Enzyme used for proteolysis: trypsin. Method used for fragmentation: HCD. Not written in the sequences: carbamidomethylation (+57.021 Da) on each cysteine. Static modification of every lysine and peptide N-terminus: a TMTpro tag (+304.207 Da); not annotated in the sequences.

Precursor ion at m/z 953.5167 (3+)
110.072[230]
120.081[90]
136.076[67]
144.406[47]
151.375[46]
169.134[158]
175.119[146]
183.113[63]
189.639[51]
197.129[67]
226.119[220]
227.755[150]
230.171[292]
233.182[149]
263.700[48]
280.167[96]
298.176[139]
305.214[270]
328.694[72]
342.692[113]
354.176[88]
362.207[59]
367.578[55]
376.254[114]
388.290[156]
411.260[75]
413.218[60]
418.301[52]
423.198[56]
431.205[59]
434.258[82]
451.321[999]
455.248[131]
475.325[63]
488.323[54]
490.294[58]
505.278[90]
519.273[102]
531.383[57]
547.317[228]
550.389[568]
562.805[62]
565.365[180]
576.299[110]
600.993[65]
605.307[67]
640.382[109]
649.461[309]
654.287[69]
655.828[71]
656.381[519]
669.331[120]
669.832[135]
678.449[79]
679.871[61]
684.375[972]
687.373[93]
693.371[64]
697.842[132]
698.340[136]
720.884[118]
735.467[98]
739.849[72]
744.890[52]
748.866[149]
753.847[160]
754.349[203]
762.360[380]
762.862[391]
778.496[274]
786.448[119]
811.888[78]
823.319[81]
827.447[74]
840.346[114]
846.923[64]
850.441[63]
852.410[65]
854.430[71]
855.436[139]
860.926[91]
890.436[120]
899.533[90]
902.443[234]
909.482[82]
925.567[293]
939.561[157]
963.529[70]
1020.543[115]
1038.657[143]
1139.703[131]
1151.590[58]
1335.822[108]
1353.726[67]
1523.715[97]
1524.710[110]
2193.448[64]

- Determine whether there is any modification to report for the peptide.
  Nope.

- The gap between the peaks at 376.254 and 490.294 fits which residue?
  Delta = 114.040; match: asparagine (N) (residue mass 114.043).

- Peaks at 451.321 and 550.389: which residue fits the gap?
  Taking the difference yields 99.068, in agreement with valine (V), residue mass 99.068.

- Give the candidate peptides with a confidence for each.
  ANGHPQQNGEGEPVTLFEVVK (0.99)

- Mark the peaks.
  451.321 y1, 684.375 b4, 550.389 y2, 656.381 a4, 762.862 b12^2 isotope, 762.360 b12^2, 649.461 y3, 925.567 y5, 778.496 y4, 305.214 cleaved tag, 902.443 b15-NH3^2, 110.072 imm. H, 547.317 b3, 226.119 int PQ, 754.349 b12-NH3^2 isotope, 753.847 b12-NH3^2, 169.134 int PV-CO, 1038.657 y6, 298.176 int PVT, 698.340 b11^2 isotope, 669.832 b10^2 isotope, 697.842 b11^2, 455.248 b6^2, 1139.703 y7, 669.331 b10^2, 376.254 b1, 342.692 b4^2, 1524.710 b12 isotope, 576.299 b8^2, 1335.822 y9, 519.273 b7^2, 1523.715 b12, 280.167 int PVT-H2O, 687.373 int PVTLFE, 120.081 imm. F, 354.176 int PQQ, 909.482 b6, 411.260 int PVTL, 654.287 int PQQNGE, 197.129 int PV, 362.207 int TLF, 490.294 b2, 1151.590 b8

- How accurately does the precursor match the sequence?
  +2.2 ppm, based on a calculated m/z of 953.5146.

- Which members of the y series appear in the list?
  y1, y2, y3, y4, y5, y6, y7 and y9.

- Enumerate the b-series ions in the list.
  b1, b2, b3, b4, b6, b7, b8, b10, b11 and b12.